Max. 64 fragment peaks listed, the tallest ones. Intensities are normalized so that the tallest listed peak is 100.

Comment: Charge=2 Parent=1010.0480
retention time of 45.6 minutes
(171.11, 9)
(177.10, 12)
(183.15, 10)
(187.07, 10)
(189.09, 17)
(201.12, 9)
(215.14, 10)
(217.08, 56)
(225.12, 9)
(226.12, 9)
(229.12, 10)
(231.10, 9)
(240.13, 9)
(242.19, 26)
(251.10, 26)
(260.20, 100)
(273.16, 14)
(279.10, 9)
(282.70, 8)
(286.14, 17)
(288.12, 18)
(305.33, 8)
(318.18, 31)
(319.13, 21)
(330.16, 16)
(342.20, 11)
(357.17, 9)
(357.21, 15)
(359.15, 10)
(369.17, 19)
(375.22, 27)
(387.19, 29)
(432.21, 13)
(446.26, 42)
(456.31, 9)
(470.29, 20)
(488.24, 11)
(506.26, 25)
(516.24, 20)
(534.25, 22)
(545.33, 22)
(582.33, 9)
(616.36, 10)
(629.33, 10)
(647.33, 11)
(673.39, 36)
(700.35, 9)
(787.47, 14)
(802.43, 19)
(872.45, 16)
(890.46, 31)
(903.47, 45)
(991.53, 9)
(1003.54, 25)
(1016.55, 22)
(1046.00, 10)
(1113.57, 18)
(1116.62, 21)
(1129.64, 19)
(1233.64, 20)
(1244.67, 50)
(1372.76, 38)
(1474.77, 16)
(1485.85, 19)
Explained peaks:
- y2 +LK, 260.20
- y3 +D, 375.22
- y4 +A, 446.26
- y5 +V, 545.33
- y6 +A, 616.36
- y7 +G, 673.39
- y8 +E, 802.43
- y9 +T, 903.47
- y10 +L, 1016.55
- y11 +L, 1129.64
- y12 +D, 1244.67
- y13 +K, 1372.76
- y14 +L, 1485.85
- b2 +SE, 217.08
- b3 +L, 330.16
- b4 +G, 387.19
- b5 +F, 534.25
- b6 +L, 647.33
- b8 +KD, 890.46
- b9 +L, 1003.54
- b10 +L, 1116.62
- b14, 1474.77
- y2-H2O, 242.19
- y3-H2O, 357.21
- b4-H2O, 369.17
- b5-H2O, 516.24
- b6-H2O, 629.33
- b8-H2O, 872.45
- a2, 189.09
- a5, 506.26
- internal-LG, 171.11
- internal-EG, 187.07
- internal-DL-CO, 201.12
- internal-LT, 215.14
- internal-DL, 229.12
- internal-TE, 231.10
- internal-VAD, 286.14
- internal-TEG, 288.12
- internal-LGF, 318.18
- internal-DLL, 342.20
- internal-EGAV, 357.17
- internal-TEGA, 359.15
- internal-LKDL, 470.29
Sequences that fit:
1. SELGFLKDLLTEGAVADLK, near certain
PTMs: none; Calculated mass: 2018.0936 Da; Matched intensity: 79%; Cleavages seen: 16 of 18; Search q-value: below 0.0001; Stretches of unproven order: S1-E2, L18-K19

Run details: The sample analysed here came from Flavobacterium johnsoniae UW101. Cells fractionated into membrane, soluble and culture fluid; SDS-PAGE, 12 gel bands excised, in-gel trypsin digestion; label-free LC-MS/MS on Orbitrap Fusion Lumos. The sample: strain: UW101; material: soluble fraction; extract: SDS-PAGE gel bands, trypsin digest. The protease here was trypsin. Acquired on Orbitrap Fusion Lumos.